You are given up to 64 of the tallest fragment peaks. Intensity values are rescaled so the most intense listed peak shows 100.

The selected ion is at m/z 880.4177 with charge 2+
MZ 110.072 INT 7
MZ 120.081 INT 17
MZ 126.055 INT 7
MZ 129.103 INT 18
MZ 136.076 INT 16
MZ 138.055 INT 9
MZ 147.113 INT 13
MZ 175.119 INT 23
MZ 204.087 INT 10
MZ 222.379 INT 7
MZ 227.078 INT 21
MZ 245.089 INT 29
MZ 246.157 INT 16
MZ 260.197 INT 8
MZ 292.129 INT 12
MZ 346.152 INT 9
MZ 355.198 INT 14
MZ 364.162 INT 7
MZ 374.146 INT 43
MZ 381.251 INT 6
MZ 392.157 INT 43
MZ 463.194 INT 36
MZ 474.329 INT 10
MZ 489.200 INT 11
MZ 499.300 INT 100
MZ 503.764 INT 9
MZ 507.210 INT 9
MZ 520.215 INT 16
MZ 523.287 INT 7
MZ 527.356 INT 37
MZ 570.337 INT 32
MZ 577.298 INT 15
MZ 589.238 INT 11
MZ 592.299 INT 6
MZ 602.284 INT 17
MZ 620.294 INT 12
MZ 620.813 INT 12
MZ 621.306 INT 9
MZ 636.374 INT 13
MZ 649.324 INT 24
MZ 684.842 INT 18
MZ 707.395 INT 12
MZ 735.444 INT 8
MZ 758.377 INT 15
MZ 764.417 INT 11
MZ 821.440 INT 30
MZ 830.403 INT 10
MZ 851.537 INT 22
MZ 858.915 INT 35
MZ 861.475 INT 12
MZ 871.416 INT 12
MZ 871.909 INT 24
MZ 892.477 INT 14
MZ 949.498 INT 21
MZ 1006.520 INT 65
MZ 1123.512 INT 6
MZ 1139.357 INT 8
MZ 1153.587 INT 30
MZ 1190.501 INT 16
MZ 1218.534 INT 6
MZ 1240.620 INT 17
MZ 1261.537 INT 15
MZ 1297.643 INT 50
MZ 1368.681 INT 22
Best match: (carb)-GGSFAGSFGGAGGHAPGVAR
Confidence in the match: 99%
PTMs: carbamylation on the N-terminus; Molecular formula: C75H110N26O24; Theoretical neutral mass: 1758.8186 Da; Mass error: +1.3 ppm; Protein: Heterogeneous nuclear ribonucleoprotein M (HNRNPM, P52272); Position in protein: 631-650
Identified fragments: y5 at 499.300; y12 at 1006.520; y15 at 1297.643; b4 at 392.157; b4-H2O at 374.146; b5 at 463.194; y6 at 570.337; y13 at 1153.587; y9 at 821.440; b3 at 245.089; precursor-NH3^2+ at 871.909; y15^2+ at 649.324; y1 at 175.119; y16 at 1368.681; y11 at 949.498; b3-H2O at 227.078; y16^2+ at 684.842; imm(F) at 120.081; y14 at 1240.620; b6 at 520.215; y2 at 246.157; b14 at 1190.501; b15 at 1261.537; y13^2+ at 577.298; y17^2+ at 758.377; y10 at 892.477; precursor-H2O^2+ at 871.416; int(GSF) at 292.129; y14^2+ at 620.813; y7 at 707.395; b7-H2O at 589.238; y8 at 764.417; y19^2+ at 830.403; y12^2+ at 503.764; a4 at 364.162; imm(H) at 110.072

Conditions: Sample species: Homo sapiens. Sample conditions: material: bladder tissue; method: LC-MS/MS, Q Exactive HF. Fragmentation: HCD.